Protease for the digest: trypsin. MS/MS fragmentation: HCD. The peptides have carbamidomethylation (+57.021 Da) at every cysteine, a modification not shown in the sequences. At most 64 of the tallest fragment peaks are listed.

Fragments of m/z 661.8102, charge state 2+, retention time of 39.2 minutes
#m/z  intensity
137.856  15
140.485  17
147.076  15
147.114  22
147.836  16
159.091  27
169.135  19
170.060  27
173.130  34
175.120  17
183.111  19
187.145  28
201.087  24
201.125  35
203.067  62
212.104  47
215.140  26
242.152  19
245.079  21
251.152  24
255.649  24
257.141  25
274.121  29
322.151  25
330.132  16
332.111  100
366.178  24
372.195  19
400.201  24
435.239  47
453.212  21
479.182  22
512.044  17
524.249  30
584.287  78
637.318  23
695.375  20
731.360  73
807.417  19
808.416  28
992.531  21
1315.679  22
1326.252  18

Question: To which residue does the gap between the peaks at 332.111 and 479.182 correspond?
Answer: Gap: 147.071 | Match: phenylalanine (F) | Residue mass: 147.068

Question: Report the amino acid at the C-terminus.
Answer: Methionine, i.e. M.

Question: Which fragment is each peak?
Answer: b2 = 203.067 | internal PSH = 322.151 | b3 = 332.111 | y6^2+ = 366.178 | y3 = 400.201 | internal PSHL = 435.239 | b4 = 479.182 | y5 = 584.287 | y6 = 731.360

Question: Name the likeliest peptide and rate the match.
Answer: SDEFLFPSHLM [0.99]

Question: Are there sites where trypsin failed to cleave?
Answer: It has none.

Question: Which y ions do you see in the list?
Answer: y3, y5 and y6.

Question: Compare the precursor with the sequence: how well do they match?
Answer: The expected m/z is 661.8079, making the error +3.5 ppm.

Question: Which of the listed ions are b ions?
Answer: b2, b3 and b4.